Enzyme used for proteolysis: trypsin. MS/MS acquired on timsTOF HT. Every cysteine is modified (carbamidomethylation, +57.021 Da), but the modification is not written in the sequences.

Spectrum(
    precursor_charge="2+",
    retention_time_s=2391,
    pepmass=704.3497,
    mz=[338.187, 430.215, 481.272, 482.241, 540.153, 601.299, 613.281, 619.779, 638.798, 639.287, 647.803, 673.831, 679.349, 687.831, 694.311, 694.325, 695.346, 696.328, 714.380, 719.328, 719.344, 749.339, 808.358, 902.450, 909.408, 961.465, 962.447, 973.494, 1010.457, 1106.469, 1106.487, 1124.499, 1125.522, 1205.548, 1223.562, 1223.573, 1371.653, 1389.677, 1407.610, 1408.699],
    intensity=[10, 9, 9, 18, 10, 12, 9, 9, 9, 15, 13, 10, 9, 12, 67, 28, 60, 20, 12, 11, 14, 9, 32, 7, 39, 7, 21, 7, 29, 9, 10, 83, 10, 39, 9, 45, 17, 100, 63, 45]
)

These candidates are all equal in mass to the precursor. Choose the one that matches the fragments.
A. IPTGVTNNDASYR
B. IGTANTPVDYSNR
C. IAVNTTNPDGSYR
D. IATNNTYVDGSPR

It is C, IAVNTTNPDGSYR.

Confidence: 0.99
Ions assigned: y2+ +YR = 338.19 | y4+ +GS = 482.24 | y6+ +PD = 694.31 | y7+ +N = 808.36 | y8+ +T = 909.41 | y9+ +T = 1010.46 | y10+ +N = 1124.50 | y11+ +V = 1223.56 | y12++ +A = 647.80 | b7+ = 714.38 | y10-H2O+ = 1106.49 | y11-H2O+ = 1205.55 | y12-H2O++ = 638.80 | y12-NH3++ = 639.29 | b5-H2O+ = 481.27 | precursor-H2O++ = 695.35